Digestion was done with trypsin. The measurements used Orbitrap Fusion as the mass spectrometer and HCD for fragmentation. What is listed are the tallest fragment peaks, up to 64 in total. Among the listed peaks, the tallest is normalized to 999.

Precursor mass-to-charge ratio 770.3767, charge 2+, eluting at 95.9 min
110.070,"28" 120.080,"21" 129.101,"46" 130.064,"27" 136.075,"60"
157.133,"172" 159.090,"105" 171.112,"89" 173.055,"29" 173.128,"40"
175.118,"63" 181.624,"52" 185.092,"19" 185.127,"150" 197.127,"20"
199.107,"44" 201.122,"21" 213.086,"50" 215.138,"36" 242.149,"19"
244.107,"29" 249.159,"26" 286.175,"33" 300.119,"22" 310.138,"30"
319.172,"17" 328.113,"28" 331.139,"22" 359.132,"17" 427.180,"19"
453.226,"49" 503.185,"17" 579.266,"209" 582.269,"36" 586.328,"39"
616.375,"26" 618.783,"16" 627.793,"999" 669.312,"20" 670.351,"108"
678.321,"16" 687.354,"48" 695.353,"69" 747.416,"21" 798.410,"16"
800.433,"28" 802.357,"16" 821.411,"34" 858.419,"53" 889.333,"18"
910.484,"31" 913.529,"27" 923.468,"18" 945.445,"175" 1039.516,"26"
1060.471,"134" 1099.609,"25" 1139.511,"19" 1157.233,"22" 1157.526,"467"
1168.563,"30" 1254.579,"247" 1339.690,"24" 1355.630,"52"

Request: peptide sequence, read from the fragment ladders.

The precursor sits at m/z 770.3767 with charge 2+, so the neutral mass is 1538.739 Da.

y ions in order from the C-terminus, measured from water plus a proton (19.018):
y1 175.118: +156.100 = R
y3 453.226: +278.108 = a mass that would fit D + Y, or F + M
y4 582.269: +129.043 = E
y5 695.353: +113.084 = L/I
y6 858.419: +163.066 = Y
y7 945.445: +87.026 = S
y8 1060.471: +115.026 = D
y9 1157.526: +97.055 = P
y10 1254.579: +97.053 = P
y11 1355.630: +101.051 = T
Mass difference, last y ion to MH+: 184.12 = a mass that would fit A + L/I

Reading the b ions from the N-terminus, with a proton (1.007) as the start:
b2 185.127: +184.120 = a mass that would fit A + L/I
b3 286.175: +101.048 = T

Combined: {184.120}TPPDSYLE{278.108}R. These steps give only the mass of each gap. L is written for L/I.

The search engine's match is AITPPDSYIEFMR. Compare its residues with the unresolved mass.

- AI: calculated 184.121, observed 184.120
- FM: calculated 278.109, observed 278.108
The whole peptide comes to 1538.744 Da, against 1538.739 measured.

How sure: 99%
Peak annotations:
120.08: imm F
136.08: imm Y
157.13: a2
171.11: internal-TP-CO
175.12: y1
185.09: internal-PD-CO
185.13: b2
197.13: internal-IT-H2O
199.11: internal-TP
213.09: internal-PD
215.14: internal-IT
286.18: b3
300.12: internal-PDS
310.14: internal-PPD
453.23: y3
579.27: y9(2+)
582.27: y4
618.78: y10-H2O(2+)
627.79: y10(2+)
669.31: y11-H2O(2+)
678.32: y11(2+)
695.35: y5
858.42: y6
945.45: y7
1060.47: y8
1139.51: y9-H2O
1157.53: y9
1254.58: y10
1355.63: y11